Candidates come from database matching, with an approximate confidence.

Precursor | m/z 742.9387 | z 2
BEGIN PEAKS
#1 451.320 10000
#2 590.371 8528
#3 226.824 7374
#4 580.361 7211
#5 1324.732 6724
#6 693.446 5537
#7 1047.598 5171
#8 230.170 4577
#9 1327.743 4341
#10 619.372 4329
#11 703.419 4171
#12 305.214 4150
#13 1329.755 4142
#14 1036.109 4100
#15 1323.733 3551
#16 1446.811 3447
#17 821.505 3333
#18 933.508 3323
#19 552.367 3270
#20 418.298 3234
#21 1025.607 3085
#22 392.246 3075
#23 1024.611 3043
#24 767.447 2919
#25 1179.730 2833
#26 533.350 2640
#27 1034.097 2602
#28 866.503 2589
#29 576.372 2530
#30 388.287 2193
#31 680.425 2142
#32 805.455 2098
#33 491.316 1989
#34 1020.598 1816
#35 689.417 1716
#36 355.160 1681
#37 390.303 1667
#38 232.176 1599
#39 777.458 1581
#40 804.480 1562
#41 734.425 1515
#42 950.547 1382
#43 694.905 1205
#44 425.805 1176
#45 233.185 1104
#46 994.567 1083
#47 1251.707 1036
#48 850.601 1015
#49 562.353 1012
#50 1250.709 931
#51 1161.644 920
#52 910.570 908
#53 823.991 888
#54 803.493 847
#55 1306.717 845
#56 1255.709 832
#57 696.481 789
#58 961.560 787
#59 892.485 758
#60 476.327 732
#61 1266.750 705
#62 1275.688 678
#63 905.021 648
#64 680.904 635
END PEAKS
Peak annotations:
451.320 → y1 +K[TMTpro]
552.367 → y2 +T
680.425 → y3 +Q
866.503 → y4 +W
994.567 → y5 +Q
392.246 → b1 +[TMTpro]-S
491.316 → b2 +V
619.372 → b3 +Q
805.455 → b4 +W
933.508 → b5 +Q
777.458 → a4
734.425 → p-NH3^2
305.214 → cleaved tag
Ranked matches:
- [TMTpro]-SVQWQTK[TMTpro]: almost certain, 99%
Modified residues: a TMTpro tag on the N-terminus and a TMTpro tag on K7; Precursor mass error: -1.1 ppm; Share of listed intensity explained: 24%; Protein match: Haem-binding uptake Tiki superfamily ChaN domain-containing protein (Bd2106, Q6MLA7); Precursor neutral mass: 1483.863 Da; Residues whose order the peaks leave open: none
Likely also present: [TMTpro]-LK[TMTpro]TNNPEQLEK[TMTpro], charge 3, m/z 742.78; its peaks: y2 580.361, y3 693.446, y4 821.505, b2 850.601, y5 950.547, y6 1047.598, y7 1161.644, b5 1179.730, y8 1275.688

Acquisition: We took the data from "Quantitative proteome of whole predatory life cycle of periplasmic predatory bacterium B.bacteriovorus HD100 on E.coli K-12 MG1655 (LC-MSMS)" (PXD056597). Origin (species): Bdellovibrio bacteriovorus HD100. Sample details: strain: HD100 and K-12 MG1655; material: cell pellet; genotype: wild type; medium: Ca/HEPES buffer. The peptides come from proteins digested with trypsin. The data come from Orbitrap Fusion Lumos.